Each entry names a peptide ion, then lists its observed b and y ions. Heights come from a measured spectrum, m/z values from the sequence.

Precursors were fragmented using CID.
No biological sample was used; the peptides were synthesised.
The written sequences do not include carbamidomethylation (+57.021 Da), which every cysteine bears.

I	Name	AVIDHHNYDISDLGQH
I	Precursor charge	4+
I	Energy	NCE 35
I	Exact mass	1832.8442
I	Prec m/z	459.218
m/e height assignment
156.077 4 y1
171.082 1 y3 2+
171.113 1 b2
225.119 1 b6 3+
227.624 6 y4 2+
263.133 1 b7 3+
284.135 2 y2
284.197 2 b3
285.138 4 y5 2+
317.487 1 b8 3+
328.654 2 y6 2+
337.174 1 b6 2+
341.157 41 y3
355.830 1 b9 3+
385.196 1 y7 2+
393.524 1 b10 3+
394.196 1 b7 2+
399.224 1 b4
422.535 11 b11 3+
433.530 1 y11 3+
442.709 1 y8 2+
454.241 3 y4
475.728 1 b8 2+
479.216 1 y12 3+
498.572 26 b13 3+
517.559 3 y13 3+
517.579 3 b14 3+
524.241 2 y9 2+
533.241 16 b9 2+
536.283 1 b5
555.253 2 y14 3+
560.266 8 b15 3+
569.268 7 y5
581.262 1 y10 2+
588.276 1 y15 3+
589.783 19 b10 2+
633.299 13 b11 2+
656.300 1 y6
673.342 1 b6
690.813 100 b12 2+
718.321 1 y12 2+
747.355 1 b13 2+
769.384 1 y7
787.385 1 b7
832.377 1 y14 2+
950.448 1 b8
1065.475 1 b9
//

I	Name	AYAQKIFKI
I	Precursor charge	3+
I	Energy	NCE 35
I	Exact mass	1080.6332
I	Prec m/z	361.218
m/e height assignment
130.602 1 y2 2+
132.102 1 y1
204.136 1 y3 2+
235.108 11 b2
260.197 1 y2
260.678 1 y4 2+
281.653 1 b5 2+
306.145 1 b3
324.726 1 y5 2+
338.195 1 b6 2+
388.755 2 y6 2+
407.265 2 y3
424.274 100 y7 2+
434.203 1 b4
475.777 1 b8 2+
505.805 12 y8 2+
520.349 1 y4
562.298 1 b5
648.444 1 y5
675.382 1 b6
776.503 1 y6
822.451 1 b7
//

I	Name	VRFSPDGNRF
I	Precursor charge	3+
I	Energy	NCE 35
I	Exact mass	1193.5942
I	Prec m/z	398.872
m/e height assignment
166.086 13 y1
202.126 1 b3 2+
218.619 1 y3 2+
245.642 29 b4 2+
247.130 11 y4 2+
256.177 13 b2
294.169 28 b5 2+
304.643 1 y5 2+
322.187 14 y2
351.682 84 b6 2+
353.169 74 y6 2+
380.193 20 b7 2+
396.685 1 y7 2+
403.245 3 b3
436.230 10 y3
437.214 4 b8 2+
470.220 6 y8 2+
490.277 100 b4
493.252 61 y4
515.265 14 b9 2+
587.330 1 b5
608.279 20 y5
702.357 5 b6
705.331 4 y6
759.378 1 b7
792.363 1 y7
//

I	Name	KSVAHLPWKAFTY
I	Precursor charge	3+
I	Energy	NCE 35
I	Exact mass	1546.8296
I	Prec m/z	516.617
m/e height assignment
158.105 1 b3 2+
182.081 12 y1
216.134 1 b2
262.153 18 b5 2+
283.129 9 y2
315.168 1 y5 2+
315.203 1 b3
367.221 5 b7 2+
386.240 6 b4
430.197 3 y3
460.261 4 b8 2+
501.234 5 y4
523.299 67 b5
524.309 21 b9 2+
559.827 2 b10 2+
581.806 2 y9 2+
617.324 3 y10 2+
629.329 9 y5
633.361 11 b11 2+
636.383 98 b6
666.859 6 y11 2+
683.885 36 b12 2+
710.375 60 y12 2+
733.436 2 b7
815.409 13 y6
912.461 100 y7
919.515 2 b8
1025.546 3 y8
1047.610 1 b9
1118.647 1 b10
1162.604 1 y9
1233.641 1 y10
//

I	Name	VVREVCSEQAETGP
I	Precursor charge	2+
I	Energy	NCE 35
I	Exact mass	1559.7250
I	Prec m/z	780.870
m/e height assignment
274.140 14 y3
355.245 7 b3
403.182 10 y4
474.219 8 y5
480.234 1 b8 2+
484.288 4 b4
544.264 4 b9 2+
583.356 25 b5
602.278 17 y6
644.304 13 b11 2+
681.801 8 y12 2+
694.827 100 b12 2+
723.338 95 b13 2+
731.321 6 y7
731.336 6 y13 2+
743.387 29 b6
818.353 10 y8
830.419 9 b7
959.461 25 b8
978.383 18 y9
1077.452 2 y10
1087.520 41 b9
1158.557 34 b10
1206.494 2 y11
1287.600 74 b11
1362.595 3 y12
1388.647 34 b12
1445.669 12 b13
//

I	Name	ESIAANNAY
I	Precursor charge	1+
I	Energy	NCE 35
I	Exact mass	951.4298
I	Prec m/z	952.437
m/e height assignment
330.166 1 b3
367.161 4 y3
401.203 3 b4
472.240 7 b5
481.204 18 y4
552.241 24 y5
586.283 12 b6
623.278 42 y6
700.326 24 b7
736.362 100 y7
771.363 85 b8
823.394 1 y8
//

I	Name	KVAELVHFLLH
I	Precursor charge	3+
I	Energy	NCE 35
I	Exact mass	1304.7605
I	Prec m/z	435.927
m/e height assignment
156.077 36 y1
228.171 2 b2
265.160 1 y4 2+
269.161 7 y2
271.171 1 b5 2+
299.208 1 b3
320.705 1 b6 2+
333.690 61 y5 2+
382.245 10 y3
383.224 8 y6 2+
389.235 18 b7 2+
428.250 3 b4
439.766 9 y7 2+
462.769 10 b8 2+
504.287 12 y8 2+
519.311 28 b9 2+
529.313 45 y4
539.806 100 y9 2+
541.334 10 b5
575.853 38 b10 2+
589.340 93 y10 2+
640.403 17 b6
666.372 26 y5
765.441 6 y6
777.462 1 b7
878.525 3 y7
924.530 4 b8
1007.567 2 y8
1037.614 1 b9
1078.604 1 y9
//

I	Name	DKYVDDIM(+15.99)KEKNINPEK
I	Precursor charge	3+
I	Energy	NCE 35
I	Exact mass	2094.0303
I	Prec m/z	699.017
m/e height assignment
204.100 1 b3 2+
244.129 4 b2
276.155 1 y2
311.148 1 b5 2+
368.661 1 b6 2+
373.208 8 y3
407.193 7 b3
421.740 1 y7 2+
425.203 1 b7 2+
486.261 1 y8 2+
487.251 3 y4
506.261 5 b4
550.309 2 y9 2+
562.768 1 b9 2+
600.335 3 y5
621.288 8 b5
623.827 4 y10 2+
627.290 3 b10 2+
680.369 21 y11 2+
691.337 2 b11 2+
714.378 6 y6
736.315 4 b6
737.882 13 y12 2+
748.359 2 b12 2+
795.396 25 y13 2+
804.901 4 b13 2+
842.473 5 y7
844.930 50 y14 2+
849.399 1 b7
861.922 10 b14 2+
910.448 2 b15 2+
926.461 100 y15 2+
971.516 3 y8
974.970 14 b16 2+
990.509 1 y16 2+
996.434 1 b8
1099.611 1 y9
1124.529 1 b9
1246.646 1 y10
1253.572 1 b10
1359.730 1 y11
1381.667 1 b11
1589.784 1 y13
1608.794 1 b13
1722.837 1 b14
//

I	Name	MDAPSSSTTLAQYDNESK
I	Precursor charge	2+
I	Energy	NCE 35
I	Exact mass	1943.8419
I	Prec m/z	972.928
m/e height assignment
318.112 1 b3
363.187 1 y3
415.165 1 b4
477.230 6 y4
502.197 2 b5
534.254 1 y9 2+
589.229 2 b6
592.257 6 y5
635.302 1 y11 2+
676.261 2 b7
722.334 1 y13 2+
755.321 22 y6
777.308 2 b8
814.376 100 y15 2+
849.894 29 y16 2+
878.356 3 b9
883.379 17 y7
907.408 1 y17 2+
954.416 35 y8
991.440 9 b10
1062.477 6 b11
1067.500 8 y9
1168.548 15 y10
1190.536 9 b12
1269.596 8 y11
1353.599 5 b13
1356.628 7 y12
1443.660 4 y13
1468.626 3 b14
1530.692 3 y14
1627.745 3 y15
1698.782 1 y16
1813.809 1 y17
//

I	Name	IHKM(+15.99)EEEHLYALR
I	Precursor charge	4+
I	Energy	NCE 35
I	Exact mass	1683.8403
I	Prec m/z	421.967
m/e height assignment
127.087 1 b3 3+
175.119 2 y1
176.098 1 b4 3+
180.124 1 y3 2+
190.126 1 b3 2+
219.113 1 b5 3+
251.150 8 b2
258.154 1 y6 3+
261.655 2 y4 2+
262.127 1 b6 3+
263.644 1 b4 2+
288.203 4 y2
305.141 1 b7 3+
318.197 10 y5 2+
344.182 1 y8 3+
350.827 6 b8 3+
359.240 26 y3
379.245 4 b3
386.727 2 y6 2+
387.196 2 y9 3+
388.522 4 b9 3+
392.687 3 b6 2+
436.208 1 y10 3+
442.876 6 b10 3+
451.248 5 y7 2+
457.208 3 b7 2+
466.555 2 b11 3+
478.906 30 y11 3+
504.250 2 b12 3+
515.769 3 y8 2+
522.303 28 y4
524.593 100 y12 3+
525.737 32 b8 2+
526.281 29 b4
580.291 2 y9 2+
582.279 13 b9 2+
635.388 4 y5
653.808 2 y10 2+
655.323 1 b5
699.330 1 b11 2+
717.856 1 y11 2+
755.872 1 b12 2+
772.446 1 y6
784.366 1 b6
786.385 1 y12 2+
901.489 1 y7
913.408 1 b7
1030.532 1 y8
1159.574 1 y9
//

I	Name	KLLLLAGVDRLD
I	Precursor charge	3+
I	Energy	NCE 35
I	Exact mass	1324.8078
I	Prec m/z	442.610
m/e height assignment
134.045 3 y1
178.139 1 b3 2+
202.119 1 y3 2+
234.681 1 b4 2+
242.186 1 b2
247.129 3 y2
259.632 1 y4 2+
291.223 3 b5 2+
309.166 21 y5 2+
326.741 31 b6 2+
337.677 39 y6 2+
355.252 25 b7 2+
355.270 25 b3
373.196 38 y7 2+
403.230 6 y3
404.786 54 b8 2+
429.738 5 y8 2+
462.300 5 b9 2+
468.354 14 b4
486.280 2 y9 2+
518.257 100 y4
540.350 15 b10 2+
542.822 1 y10 2+
581.438 48 b5
596.892 36 b11 2+
599.364 1 y11 2+
617.325 15 y5
652.476 32 b6
674.347 35 y6
709.497 35 b7
745.384 6 y7
808.565 1 b8
858.468 1 y8
//